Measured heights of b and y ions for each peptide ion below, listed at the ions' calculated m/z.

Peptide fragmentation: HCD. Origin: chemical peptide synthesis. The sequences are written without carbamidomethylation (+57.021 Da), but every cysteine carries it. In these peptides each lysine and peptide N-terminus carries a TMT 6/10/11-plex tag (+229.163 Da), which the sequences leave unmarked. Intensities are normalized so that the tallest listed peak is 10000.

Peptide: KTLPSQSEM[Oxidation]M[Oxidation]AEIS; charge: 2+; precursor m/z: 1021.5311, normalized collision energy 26
[
219.134 100 <y2>
566.249 100 <y5>
587.428 500 <b1>
665.393 800 <b8^2>
688.476 400 <b2>
713.284 100 <y6>
738.910 1300 <b9^2>
801.560 2200 <b3>
812.428 2400 <b10^2>
847.947 3101 <b11^2>
912.468 10000 <b12^2>
969.010 5601 <b13^2>
985.645 300 <b5>
1113.703 600 <b6>
1200.735 300 <b7>
1241.502 400 <y11>
1329.778 600 <b8>
1476.813 200 <b9>
]

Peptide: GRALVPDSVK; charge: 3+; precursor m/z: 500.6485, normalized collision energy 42
[
222.150 3999 <b2^2>
257.669 3101 <b3^2>
287.192 400 <b1>
314.211 4399 <b4^2>
363.745 1899 <b5^2>
376.276 10000 <y1>
387.732 1000 <y5^2>
412.271 900 <b6^2>
443.293 900 <b2>
469.785 9399 <b7^2>
475.344 2700 <y2>
513.301 1899 <b8^2>
514.330 800 <b3>
562.376 9902 <y3>
562.835 400 <b9^2>
627.414 2200 <b4>
677.403 4099 <y4>
726.482 1500 <b5>
774.456 5698 <y5>
873.524 400 <y6>
938.562 1500 <b7>
1025.594 600 <b8>
1124.662 100 <b9>
]

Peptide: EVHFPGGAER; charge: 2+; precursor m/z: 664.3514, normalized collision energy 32
[
175.119 8599 <y1>
359.213 7100 <b1>
432.220 1400 <y4>
458.281 5400 <b2>
477.256 1100 <b7^2>
512.774 1100 <b8^2>
577.296 1500 <b9^2>
586.294 9102 <y6>
595.340 10000 <b3>
733.363 5801 <y7>
742.409 8198 <b4>
870.422 8599 <y8>
969.490 7100 <y9>
1153.584 5400 <b9>
]

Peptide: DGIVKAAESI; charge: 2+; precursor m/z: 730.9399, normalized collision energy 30
[
219.134 200 <y2>
345.197 3000 <b1>
402.219 400 <b2>
486.318 2400 <b5^2>
515.303 1200 <b3>
521.837 2200 <b6^2>
557.355 3701 <b7^2>
614.371 800 <b4>
621.877 10000 <b8^2>
665.393 4399 <b9^2>
847.509 600 <y6>
946.577 400 <y7>
1116.683 800 <y9>
]

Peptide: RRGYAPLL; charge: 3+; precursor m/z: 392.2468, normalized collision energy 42
[
132.102 3501 <y1>
193.639 100 <b1^2>
271.690 1100 <b2^2>
300.201 3501 <b3^2>
381.732 10000 <b4^2>
386.271 500 <b1>
417.251 3201 <b5^2>
465.777 900 <b6^2>
599.394 200 <b3>
762.457 600 <b4>
]

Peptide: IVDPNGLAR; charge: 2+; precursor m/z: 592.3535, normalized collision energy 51
[
175.119 8301 <y1>
246.156 1200 <y2>
343.254 6401 <b1>
416.262 1200 <y4>
442.323 2900 <b2>
530.305 700 <y5>
557.350 10000 <b3>
627.357 8599 <y6>
654.402 700 <b4>
768.445 600 <b5>
825.467 400 <b6>
]

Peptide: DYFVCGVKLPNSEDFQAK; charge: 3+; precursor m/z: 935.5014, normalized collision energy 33
[
345.197 4399 <b1>
376.276 3101 <y1>
447.313 2600 <y2>
508.260 2000 <b2>
575.371 1400 <y3>
632.822 1300 <y9^2>
655.329 2500 <b3>
689.364 300 <y10^2>
714.391 8501 <b8^2>
722.440 5000 <y4>
754.397 2400 <b4>
770.934 10000 <b9^2>
819.460 200 <b10^2>
837.467 1200 <y5>
867.993 1700 <y11^2>
876.481 1200 <b11^2>
914.428 900 <b5>
917.527 400 <y12^2>
919.997 400 <b12^2>
946.038 1200 <y13^2>
966.509 500 <y6>
971.449 700 <b6>
984.519 800 <b13^2>
1026.053 1400 <y14^2>
1042.032 2500 <b14^2>
1053.541 900 <y7>
1070.518 1000 <b7>
1075.588 700 <y15^2>
1115.566 300 <b15^2>
1149.122 500 <y16^2>
1167.584 300 <y8>
1179.596 300 <b16^2>
1215.114 300 <b17^2>
1230.654 500 <y17^2>
1264.637 3899 <y9>
1377.721 400 <y10>
1427.776 200 <b8>
1540.860 500 <b9>
]

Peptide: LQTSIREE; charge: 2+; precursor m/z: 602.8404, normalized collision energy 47
[
148.060 1700 <y1>
277.103 500 <y2>
343.254 9399 <b1>
433.204 2200 <y3>
464.793 1600 <b6^2>
471.313 8398 <b2>
546.288 1700 <y4>
572.361 7402 <b3>
633.320 1899 <y5>
659.393 10000 <b4>
734.368 1700 <y6>
772.477 1600 <b5>
862.427 2100 <y7>
]

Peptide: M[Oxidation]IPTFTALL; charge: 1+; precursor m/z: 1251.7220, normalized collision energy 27
[
377.206 3501 <b1>
490.290 10000 <b2>
688.390 1500 <b4>
762.440 3601 <y7>
835.459 3501 <b5>
875.524 1100 <y8>
936.506 3501 <b6>
1007.543 4700 <b7>
1120.627 6899 <b8>
]